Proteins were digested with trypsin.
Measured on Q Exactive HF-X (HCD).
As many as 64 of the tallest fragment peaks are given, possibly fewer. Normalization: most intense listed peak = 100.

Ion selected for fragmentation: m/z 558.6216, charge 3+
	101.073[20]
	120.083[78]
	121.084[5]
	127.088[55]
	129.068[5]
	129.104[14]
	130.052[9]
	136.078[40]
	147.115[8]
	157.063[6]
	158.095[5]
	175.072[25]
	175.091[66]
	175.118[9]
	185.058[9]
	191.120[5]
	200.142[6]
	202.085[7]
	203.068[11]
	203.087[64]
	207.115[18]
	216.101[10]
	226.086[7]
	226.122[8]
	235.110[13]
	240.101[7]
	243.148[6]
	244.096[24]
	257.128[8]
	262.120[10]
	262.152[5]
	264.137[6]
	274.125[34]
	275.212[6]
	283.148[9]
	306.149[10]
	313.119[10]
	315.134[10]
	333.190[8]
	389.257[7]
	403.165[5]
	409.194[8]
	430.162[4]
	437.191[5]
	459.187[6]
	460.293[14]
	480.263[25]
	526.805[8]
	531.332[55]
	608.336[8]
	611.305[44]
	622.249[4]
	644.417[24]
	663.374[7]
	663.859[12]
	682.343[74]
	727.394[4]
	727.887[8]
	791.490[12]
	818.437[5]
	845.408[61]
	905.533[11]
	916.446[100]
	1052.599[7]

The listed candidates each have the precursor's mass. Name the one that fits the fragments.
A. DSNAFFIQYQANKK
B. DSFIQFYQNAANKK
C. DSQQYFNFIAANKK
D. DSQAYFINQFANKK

C. Ion types: b and y; matched: 5 for A, 6 for B, 14 for C and 5 for D.

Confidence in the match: confident
Peak assignments: 101.073 (immonium Q) | 120.083 (immonium F) | 121.084 (immonium F iso1) | 129.104 (y1-18) | 136.078 (immonium Y) | 147.115 (y1) | 175.072 (a2) | 185.058 (b2-18) | 203.068 (b2) | 257.128 (internal AAN) | 275.212 (y2) | 313.119 (b3-18) | 389.257 (y3) | 409.194 (internal FNF) | 459.187 (b4) | 460.293 (y4) | 526.805 (y9^2) | 531.332 (y5) | 608.336 (y10^2) | 622.249 (b5) | 644.417 (y6) | 663.859 (y11-17^2) | 727.887 (y12-17^2) | 791.490 (y7) | 905.533 (y8) | 1052.599 (y9)